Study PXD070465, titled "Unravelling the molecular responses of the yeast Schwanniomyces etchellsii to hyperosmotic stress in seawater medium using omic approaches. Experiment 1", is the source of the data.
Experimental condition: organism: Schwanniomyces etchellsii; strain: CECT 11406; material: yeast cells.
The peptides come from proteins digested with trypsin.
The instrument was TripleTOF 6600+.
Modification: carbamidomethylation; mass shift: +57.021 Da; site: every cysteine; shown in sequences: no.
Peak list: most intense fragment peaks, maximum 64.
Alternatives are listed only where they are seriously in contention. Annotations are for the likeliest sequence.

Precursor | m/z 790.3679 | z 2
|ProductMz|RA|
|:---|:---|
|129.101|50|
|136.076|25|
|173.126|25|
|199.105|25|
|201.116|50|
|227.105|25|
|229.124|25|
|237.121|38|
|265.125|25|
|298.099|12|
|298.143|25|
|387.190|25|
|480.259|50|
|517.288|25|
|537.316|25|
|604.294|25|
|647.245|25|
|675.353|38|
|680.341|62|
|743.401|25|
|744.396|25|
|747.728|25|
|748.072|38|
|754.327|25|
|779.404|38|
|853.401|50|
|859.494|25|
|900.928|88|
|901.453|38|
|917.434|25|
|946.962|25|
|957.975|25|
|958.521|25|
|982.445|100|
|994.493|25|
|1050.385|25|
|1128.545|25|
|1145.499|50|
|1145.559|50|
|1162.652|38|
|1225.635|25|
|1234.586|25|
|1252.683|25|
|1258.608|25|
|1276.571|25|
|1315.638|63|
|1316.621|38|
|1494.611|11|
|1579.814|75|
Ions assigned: 754.327 [y6], 853.401 [y7 +V], 982.445 [y8 +E], 1145.499 [y9 +Y], 1258.608 [y10 +L], 1315.638 [y11 +G], 237.121 [a2], 136.076 [immonium Y]
Likeliest peptide: TYGLYEVDYDSVR - 99%
Elemental formula: C71H102N16O25 | Calculated monoisotopic mass: 1578.7202 Da | Precursor error: +0.7 ppm